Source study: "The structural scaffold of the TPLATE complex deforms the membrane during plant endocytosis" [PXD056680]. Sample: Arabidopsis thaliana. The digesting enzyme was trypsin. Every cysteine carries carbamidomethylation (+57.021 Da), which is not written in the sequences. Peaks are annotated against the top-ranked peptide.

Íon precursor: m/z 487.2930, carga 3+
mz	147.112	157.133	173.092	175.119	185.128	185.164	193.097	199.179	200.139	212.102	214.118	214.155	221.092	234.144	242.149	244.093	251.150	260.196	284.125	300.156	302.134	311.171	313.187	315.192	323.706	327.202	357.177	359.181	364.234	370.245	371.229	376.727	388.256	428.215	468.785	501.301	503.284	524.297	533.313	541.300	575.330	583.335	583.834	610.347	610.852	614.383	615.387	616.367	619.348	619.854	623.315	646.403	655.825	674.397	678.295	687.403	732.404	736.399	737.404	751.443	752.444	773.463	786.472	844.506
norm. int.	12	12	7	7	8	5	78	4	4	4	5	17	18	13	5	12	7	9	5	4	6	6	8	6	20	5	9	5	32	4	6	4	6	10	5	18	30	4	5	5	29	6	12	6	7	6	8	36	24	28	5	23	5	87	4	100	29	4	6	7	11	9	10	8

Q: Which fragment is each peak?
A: 147.112 y1; 260.196 y2; 388.256 y3; 503.284 y4; 616.367 y5; 687.403 y6; 786.472 y7; 364.234 b3; 575.330 b5; 674.397 b6; 773.463 b7; 844.506 b8; 370.245 y3-H2O; 371.229 y3-NH3; 199.179 a2; 646.403 a6; 157.133 int AI-CO; 185.128 int AI; 212.102 int PN; 214.118 int NV; 214.155 int QL-CO; 242.149 int QL; 244.093 int DQ; 251.150 int LH; 300.156 int AID; 311.171 int PNV; 313.187 int NVV; 357.177 int IDQ; 428.215 int AIDQ

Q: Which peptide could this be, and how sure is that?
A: LLHPNVVAIDQLK
Reliability: 99%
Other contenders: -